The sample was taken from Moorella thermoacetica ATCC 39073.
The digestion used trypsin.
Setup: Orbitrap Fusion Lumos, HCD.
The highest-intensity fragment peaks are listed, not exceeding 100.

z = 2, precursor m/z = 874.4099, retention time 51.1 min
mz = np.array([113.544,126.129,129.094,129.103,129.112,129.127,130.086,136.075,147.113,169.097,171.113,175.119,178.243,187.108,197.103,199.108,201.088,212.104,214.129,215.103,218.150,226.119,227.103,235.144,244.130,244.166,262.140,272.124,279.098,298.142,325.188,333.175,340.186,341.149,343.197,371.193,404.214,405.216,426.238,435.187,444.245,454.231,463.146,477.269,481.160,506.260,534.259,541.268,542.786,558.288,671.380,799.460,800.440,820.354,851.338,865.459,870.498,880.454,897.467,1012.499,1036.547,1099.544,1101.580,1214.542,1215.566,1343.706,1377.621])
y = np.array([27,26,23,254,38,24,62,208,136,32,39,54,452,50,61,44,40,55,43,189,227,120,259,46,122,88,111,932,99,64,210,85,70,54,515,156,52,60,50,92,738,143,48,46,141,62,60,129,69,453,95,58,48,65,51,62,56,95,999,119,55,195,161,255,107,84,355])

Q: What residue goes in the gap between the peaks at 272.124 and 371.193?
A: A residue mass of 99.068, that of valine (V), matches the observed gap of 99.069.

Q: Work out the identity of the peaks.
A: y1+ = 147.113, y2+ = 218.150, y4+ = 444.245, y5+ = 558.288, y6+ = 671.380, y8+ = 897.467, y9+ = 1012.499, y11+ = 1214.542, y12+ = 1377.621, b2+ = 215.103, b3+ = 272.124, b4+ = 371.193, b5+ = 534.259, b8+ = 851.338, y1-H2O+ = 129.103, y1-NH3+ = 130.086, y4-H2O+ = 426.238, y5-NH3+ = 541.268, a2+ = 187.108, a3+ = 244.130, a4+ = 343.197, a5+ = 506.260, internal PE-CO = 199.108, internal EA = 201.088, internal NP = 212.104, internal PE = 227.103, internal YD = 279.098, internal PEA = 298.142, internal INP = 325.188, internal PEI = 340.186, internal DGVY = 435.187, internal PEIN = 454.231, internal YDSD = 481.160, imm(Y) = 136.075

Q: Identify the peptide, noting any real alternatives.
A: VDGVYDSDPEINPEAK (prob. 99%)

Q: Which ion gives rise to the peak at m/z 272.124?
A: The peak at m/z 272.124 is the ion b3+, which here means the first 3 residues (VDG), charge 1+.

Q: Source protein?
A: Uridylate kinase (pyrH, Q2RJP1), residues 164 to 179; the same sequence is also encoded elsewhere (other genes: 1).